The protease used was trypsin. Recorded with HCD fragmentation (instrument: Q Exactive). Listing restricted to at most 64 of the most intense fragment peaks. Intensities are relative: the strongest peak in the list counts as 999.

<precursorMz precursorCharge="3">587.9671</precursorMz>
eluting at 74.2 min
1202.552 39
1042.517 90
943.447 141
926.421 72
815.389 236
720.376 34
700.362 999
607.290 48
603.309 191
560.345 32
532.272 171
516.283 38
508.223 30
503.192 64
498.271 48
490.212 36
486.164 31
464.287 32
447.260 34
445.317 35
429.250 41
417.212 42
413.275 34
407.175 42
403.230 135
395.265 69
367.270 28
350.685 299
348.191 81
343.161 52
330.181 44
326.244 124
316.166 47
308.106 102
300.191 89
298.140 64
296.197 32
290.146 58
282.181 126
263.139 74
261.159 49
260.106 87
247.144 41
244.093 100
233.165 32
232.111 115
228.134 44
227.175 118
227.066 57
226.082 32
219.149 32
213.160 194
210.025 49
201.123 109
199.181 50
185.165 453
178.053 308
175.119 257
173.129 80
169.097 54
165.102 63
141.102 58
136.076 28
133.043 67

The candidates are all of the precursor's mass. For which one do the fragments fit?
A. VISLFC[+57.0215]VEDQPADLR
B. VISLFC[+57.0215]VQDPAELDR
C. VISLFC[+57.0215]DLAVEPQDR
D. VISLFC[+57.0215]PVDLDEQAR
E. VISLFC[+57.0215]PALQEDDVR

Answer: B

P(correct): 99%
Labelled peaks: 133.04 -> imm(C(cam)) | 141.10 -> internal PA-28 | 169.10 -> internal PA | 173.13 -> internal IS-28 | 175.12 -> y1 | 185.17 -> a2 | 201.12 -> internal IS | 213.16 -> b2 | 228.13 -> internal VQ | 232.11 -> internal C[+57.0215]V-28 | 233.17 -> internal LF-28 | 244.09 -> internal QD | 260.11 -> internal C[+57.0215]V | 261.16 -> internal LF | 282.18 -> b3-18 | 290.15 -> y2 | 298.14 -> internal PAE | 300.19 -> b3 | 308.11 -> internal FC[+57.0215] | 330.18 -> internal SLF-18 | 343.16 -> internal VQD | 348.19 -> internal SLF | 350.69 -> y6(2+) | 395.27 -> b4-18 | 403.23 -> y3 | 407.18 -> internal FC[+57.0215]V | 413.28 -> b4 | 503.19 -> internal C[+57.0215]VQD | 508.22 -> internal SLFC[+57.0215] | 532.27 -> y4 | 560.35 -> b5 | 603.31 -> y5 | 700.36 -> y6 | 720.38 -> b6 | 815.39 -> y7 | 926.42 -> y8-17 | 943.45 -> y8 | 1042.52 -> y9 | 1202.55 -> y10